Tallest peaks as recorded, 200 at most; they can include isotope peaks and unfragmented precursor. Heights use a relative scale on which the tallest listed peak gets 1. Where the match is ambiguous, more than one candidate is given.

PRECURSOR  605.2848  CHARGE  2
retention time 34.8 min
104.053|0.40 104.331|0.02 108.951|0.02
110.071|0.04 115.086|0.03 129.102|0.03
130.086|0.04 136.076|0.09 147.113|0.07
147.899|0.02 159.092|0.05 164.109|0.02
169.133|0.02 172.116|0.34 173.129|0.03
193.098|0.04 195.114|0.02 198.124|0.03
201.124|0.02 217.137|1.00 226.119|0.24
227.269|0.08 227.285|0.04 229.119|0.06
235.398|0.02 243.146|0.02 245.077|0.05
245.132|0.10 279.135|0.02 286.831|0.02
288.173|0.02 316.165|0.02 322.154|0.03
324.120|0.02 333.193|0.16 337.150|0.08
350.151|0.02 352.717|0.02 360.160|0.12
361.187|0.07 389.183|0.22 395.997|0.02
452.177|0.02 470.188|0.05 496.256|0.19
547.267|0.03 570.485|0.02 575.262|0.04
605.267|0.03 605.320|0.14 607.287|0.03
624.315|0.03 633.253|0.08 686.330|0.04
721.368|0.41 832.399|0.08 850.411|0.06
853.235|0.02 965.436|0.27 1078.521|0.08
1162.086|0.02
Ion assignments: 104.053 is immonium M, 129.102 is y1-H2O, 130.086 is y1-NH3, 136.076 is immonium Y, 147.113 is y1, 159.092 is immonium W, 198.124 is internal PQ-CO, 201.124 is internal LD-CO, 217.137 is a2, 226.119 is internal PQ, 229.119 is internal LD, 245.077 is internal DE, 245.132 is b2, 316.165 is y2-NH3, 322.154 is internal YW-CO, 333.193 is y2, 350.151 is internal YW, 360.160 is b3, 361.187 is y5(2+), 389.183 is internal PQY, 470.188 is internal DEPQ, 496.256 is y3, 575.262 is internal PQYW, 607.287 is y4-NH3, 624.315 is y4, 721.368 is y5, 832.399 is y6-H2O, 850.411 is y6, 965.436 is y7, 1078.521 is y8
Proposed sequence: MLDEPQYWK - confident
Modified residues: none; Share of listed intensity explained: 75%; Backbone bonds with an ion: 8 of 8; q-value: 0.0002; Precursor neutral mass: 1208.555 Da; Order taken from the database: none

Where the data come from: The digestion used trypsin. Precursor fragmentation: HCD.